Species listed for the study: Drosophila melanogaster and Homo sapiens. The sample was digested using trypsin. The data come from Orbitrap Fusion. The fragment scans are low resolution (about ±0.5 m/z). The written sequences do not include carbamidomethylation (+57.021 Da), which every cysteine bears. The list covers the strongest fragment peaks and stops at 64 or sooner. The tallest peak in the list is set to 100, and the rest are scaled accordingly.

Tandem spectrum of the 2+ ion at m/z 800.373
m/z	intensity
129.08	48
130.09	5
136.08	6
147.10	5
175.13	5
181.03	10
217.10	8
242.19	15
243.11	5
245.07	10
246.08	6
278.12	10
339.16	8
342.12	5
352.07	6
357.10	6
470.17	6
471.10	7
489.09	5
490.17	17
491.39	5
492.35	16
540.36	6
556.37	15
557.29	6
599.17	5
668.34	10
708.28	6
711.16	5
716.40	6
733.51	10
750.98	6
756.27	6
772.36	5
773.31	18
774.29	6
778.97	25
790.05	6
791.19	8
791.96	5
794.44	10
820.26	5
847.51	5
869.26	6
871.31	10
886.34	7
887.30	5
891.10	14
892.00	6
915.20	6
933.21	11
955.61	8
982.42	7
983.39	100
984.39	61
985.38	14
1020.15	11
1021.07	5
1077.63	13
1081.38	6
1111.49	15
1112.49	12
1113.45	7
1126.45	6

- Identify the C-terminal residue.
  Lysine (K)

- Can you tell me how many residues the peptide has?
  It has 14 residues.

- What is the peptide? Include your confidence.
  QSGTLEIYSMPDMK (99%)

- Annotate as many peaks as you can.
  129.08: y1-H2O+
136.08: imm(Y)
147.10: y1+
245.07: a3+
278.12: y2+
357.10: b4-NH3+
470.17: b5-NH3+
490.17: y4+
599.17: b6-NH3+
708.28: y6+
791.19: precursor-H2O++
871.31: y7+
984.39: y8+
985.38: y8+ iso1

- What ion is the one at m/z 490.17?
  m/z 490.17: y4+, the last 4 residues (PDMK), charge 1+.

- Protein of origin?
  Cleavage and polyadenylation specificity factor subunit 1 (Cpsf160, Q9V726, Drosophila melanogaster), residues 799 to 812.

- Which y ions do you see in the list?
  y1, y2, y4, y6, y7 and y8.

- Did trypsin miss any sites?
  The peptide contains none.